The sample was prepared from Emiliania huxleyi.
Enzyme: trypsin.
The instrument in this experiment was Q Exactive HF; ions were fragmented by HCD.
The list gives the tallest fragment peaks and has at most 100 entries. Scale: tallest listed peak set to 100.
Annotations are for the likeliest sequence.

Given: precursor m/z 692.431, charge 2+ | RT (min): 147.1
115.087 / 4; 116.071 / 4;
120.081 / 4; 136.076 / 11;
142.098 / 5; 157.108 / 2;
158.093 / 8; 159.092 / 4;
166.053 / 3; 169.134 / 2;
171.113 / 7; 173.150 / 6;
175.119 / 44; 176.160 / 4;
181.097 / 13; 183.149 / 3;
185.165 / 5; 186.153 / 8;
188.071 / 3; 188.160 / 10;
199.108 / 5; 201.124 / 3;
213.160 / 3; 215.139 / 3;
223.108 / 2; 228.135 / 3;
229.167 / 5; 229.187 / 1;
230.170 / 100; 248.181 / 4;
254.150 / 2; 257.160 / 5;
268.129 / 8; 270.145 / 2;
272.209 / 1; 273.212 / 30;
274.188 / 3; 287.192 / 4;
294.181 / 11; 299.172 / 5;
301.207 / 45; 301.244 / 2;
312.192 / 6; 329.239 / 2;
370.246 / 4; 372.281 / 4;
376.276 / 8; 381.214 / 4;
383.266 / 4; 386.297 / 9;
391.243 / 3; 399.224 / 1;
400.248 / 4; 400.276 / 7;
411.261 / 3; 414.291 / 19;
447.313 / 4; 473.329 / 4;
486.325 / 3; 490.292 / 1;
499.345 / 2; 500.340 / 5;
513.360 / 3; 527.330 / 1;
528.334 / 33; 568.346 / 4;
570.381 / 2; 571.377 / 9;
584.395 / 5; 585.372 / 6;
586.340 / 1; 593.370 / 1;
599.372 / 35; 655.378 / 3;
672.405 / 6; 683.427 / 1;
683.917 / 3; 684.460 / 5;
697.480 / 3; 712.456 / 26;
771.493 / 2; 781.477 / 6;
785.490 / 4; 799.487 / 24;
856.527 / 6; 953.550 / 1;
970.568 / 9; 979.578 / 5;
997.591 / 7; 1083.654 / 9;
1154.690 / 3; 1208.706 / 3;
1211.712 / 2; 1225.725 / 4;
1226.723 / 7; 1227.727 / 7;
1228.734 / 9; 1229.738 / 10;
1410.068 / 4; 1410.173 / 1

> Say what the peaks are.
- 157.108: y1-H2O
- 158.093: y1-NH3
- 171.113: PT-CO internal
- 175.119: y1
- 181.097: PT-H2O internal
- 185.165: LV-CO internal
- 199.108: PT internal
- 201.124: LS internal
- 213.160: LV internal
- 215.139: TL internal
- 228.135: LN internal
- 230.170: tag ion
- 257.160: y2-NH3
- 273.212: a1
- 274.188: y2
- 294.181: PTL-H2O internal
- 299.172: LNA internal
- 301.207: b1
- 312.192: PTL internal
- 370.246: y3-NH3
- 386.297: a2
- 399.224: LSPT internal
- 411.261: PTLV internal
- 414.291: b2
- 500.340: a3
- 528.334: b3
- 568.346: y5-NH3
- 571.377: a4
- 585.372: y5
- 599.372: b4
- 655.378: y6-NH3
- 672.405: y6
- 683.427: precursor-H2O++
- 683.917: precursor-NH3++
- 684.460: a5
- 712.456: b5
- 771.493: a6
- 781.477: b6-H2O
- 785.490: y7
- 799.487: b6
- 856.527: y8
- 953.550: y9-NH3
- 970.568: y9
- 979.578: b8-H2O
- 997.591: b8
- 1083.654: y10

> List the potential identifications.
[+229.1629]-ALNALSPTLVR, firm, 99%